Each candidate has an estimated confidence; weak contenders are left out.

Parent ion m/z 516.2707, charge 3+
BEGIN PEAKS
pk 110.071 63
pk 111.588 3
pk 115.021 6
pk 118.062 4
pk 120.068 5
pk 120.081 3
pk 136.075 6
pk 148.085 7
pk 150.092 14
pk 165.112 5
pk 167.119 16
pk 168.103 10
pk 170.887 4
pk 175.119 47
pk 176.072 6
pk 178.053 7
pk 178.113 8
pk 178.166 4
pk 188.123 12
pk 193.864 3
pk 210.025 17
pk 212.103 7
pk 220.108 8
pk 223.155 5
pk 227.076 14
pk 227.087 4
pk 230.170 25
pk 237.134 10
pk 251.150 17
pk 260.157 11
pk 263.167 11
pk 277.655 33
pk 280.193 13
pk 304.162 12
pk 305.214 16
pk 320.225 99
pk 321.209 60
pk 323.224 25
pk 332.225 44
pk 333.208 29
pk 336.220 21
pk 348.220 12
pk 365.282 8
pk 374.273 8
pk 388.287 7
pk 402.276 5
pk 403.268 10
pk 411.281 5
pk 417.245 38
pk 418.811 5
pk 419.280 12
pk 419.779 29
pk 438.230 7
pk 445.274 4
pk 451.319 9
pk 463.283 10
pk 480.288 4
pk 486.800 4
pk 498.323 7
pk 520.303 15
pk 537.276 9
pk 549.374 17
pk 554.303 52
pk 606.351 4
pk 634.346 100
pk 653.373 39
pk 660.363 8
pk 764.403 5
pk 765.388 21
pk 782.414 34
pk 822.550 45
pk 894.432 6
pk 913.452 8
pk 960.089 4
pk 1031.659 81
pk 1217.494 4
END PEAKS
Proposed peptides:
#1 (+304.21)-GTGNMEVHLER 99%
Modified residues: a TMTpro tag on the N-terminus
Theoretical neutral mass: 1545.7894 Da
Precursor error: +0.6 ppm
Share of listed intensity explained: 38%
Bond coverage: 9 of 10
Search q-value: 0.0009
Peaks accounted for: 175.12 is y1, 304.16 is y2, 417.25 is y3, 554.30 is y4, 277.66 is y4++, 653.37 is y5, 782.41 is y6, 913.45 is y7, 463.28 is b2, 520.30 is b3, 634.35 is b4, 765.39 is b5, 894.43 is b6, 537.28 is y4-NH3, 764.40 is y6-H2O, 445.27 is b2-H2O, 606.35 is a4, 110.07 is H immonium, 305.21 is tag ion

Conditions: Protease: trypsin. Instrument used: Orbitrap Exploris 480. Note that fragments of known charge are reported as if singly charged.